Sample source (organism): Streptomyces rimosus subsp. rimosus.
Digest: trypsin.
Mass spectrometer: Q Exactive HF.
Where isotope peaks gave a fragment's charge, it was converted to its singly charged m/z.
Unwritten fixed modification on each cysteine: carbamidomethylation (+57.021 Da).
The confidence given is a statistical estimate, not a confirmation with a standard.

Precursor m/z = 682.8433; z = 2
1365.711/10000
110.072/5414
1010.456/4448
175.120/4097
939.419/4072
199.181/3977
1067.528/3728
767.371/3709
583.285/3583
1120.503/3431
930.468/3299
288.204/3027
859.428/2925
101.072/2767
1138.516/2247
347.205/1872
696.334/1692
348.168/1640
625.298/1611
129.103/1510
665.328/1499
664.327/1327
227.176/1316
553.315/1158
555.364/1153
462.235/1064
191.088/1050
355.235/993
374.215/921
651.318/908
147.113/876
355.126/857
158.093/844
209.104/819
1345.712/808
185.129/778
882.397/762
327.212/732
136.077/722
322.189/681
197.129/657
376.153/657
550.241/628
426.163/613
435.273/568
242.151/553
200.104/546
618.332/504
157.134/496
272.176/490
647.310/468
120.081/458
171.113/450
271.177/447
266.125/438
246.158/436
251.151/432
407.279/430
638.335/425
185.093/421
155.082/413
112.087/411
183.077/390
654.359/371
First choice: LIQAGDAAYDTAR 99%
Monoisotopic mass: 1363.6732 Da
Intensity explained: 40%
Cleavages seen: 11 of 12
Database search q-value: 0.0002
Protein's organism: Streptomyces rimosus
Fragment assignments: {"imm. Q": 101.072, "imm. R-NH3": 112.087, "imm. Y": 136.077, "y1-NH3": 158.093, "y1": 175.120, "a2": 199.181, "b2": 227.176, "y2": 246.158, "y3": 347.205, "b3": 355.235, "y4": 462.235, "y5": 625.298, "y6": 696.334, "y7": 767.371, "y8": 882.397, "y9": 939.419, "y10": 1010.456, "y11-H2O": 1120.503, "y11": 1138.516}